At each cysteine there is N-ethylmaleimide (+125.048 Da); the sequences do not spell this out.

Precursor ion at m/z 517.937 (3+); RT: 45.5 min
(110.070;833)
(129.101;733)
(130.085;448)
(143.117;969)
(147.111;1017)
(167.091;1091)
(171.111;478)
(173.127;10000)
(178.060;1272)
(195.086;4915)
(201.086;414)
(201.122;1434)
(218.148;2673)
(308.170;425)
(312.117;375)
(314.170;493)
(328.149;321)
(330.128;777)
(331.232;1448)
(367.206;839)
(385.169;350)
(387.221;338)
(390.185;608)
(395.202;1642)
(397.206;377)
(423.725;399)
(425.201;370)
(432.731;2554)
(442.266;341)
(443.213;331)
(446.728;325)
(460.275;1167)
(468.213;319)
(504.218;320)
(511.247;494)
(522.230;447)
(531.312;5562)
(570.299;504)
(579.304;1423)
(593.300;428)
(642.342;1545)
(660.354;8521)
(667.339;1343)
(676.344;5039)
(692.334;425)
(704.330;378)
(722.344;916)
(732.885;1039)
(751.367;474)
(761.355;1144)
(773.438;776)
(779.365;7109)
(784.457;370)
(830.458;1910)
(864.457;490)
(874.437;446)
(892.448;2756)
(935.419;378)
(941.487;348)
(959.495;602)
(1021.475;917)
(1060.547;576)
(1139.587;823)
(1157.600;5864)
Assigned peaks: y1 +K at 147.11; y2 +A at 218.15; y3 +I at 331.23; y4 +E at 460.28; y5 +A at 531.31; y6 +E at 660.35; y7 +L at 773.44; y7++ at 387.22; y8 +G at 830.46; y9 +E at 959.50; y10 +T at 1060.55; y11 +P at 1157.60; y11++ at 579.30; y13++ +GH at 676.34; y14++ +L at 732.89; b2 +SL at 201.12; b4 +GH at 395.20; b6 +PT at 593.30; b7 +E at 722.34; b8 +G at 779.37; b8++ at 390.19; b9 +L at 892.45; b9++ at 446.73; b10++ +E at 511.25; y1-H2O at 129.10; y1-NH3 at 130.09; y4-H2O at 442.27; y6-H2O at 642.34; y9-H2O at 941.49; y11-H2O at 1139.59; y11-H2O++ at 570.30; y13-H2O++ at 667.34; b7-H2O at 704.33; b8-H2O at 761.36; b9-H2O at 874.44; a2 at 173.13; a4 at 367.21; a8 at 751.37; a9 at 864.46; internal LG-CO at 143.12; internal GH-CO at 167.09; internal LG at 171.11; internal GH at 195.09; internal EA at 201.09; internal LGH at 308.17; internal EAE-H2O at 312.12; internal LEA at 314.17; internal PTE at 328.15; internal EAE at 330.13; internal PTEG at 385.17; internal LEAE at 443.21; immonium H at 110.07
ID: SLGHPTEGLEAEIAK (near certain, 99%)
Calculated monoisotopic mass: 1550.7940 Da
Matched intensity: 91%
Cleavages seen: 13 of 14
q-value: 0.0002
Order not shown by the fragments: G3-H4

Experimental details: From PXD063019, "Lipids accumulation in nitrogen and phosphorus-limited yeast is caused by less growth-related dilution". Species in the dataset: Yarrowia lipolytica and Rhodotorula toruloides. Sample conditions: strain: IFO0880; material: cells; method: label-free data-dependent acquisition, Orbitrap Fusion Lumos. For digestion, trypsin was used. Ions fragmented via HCD.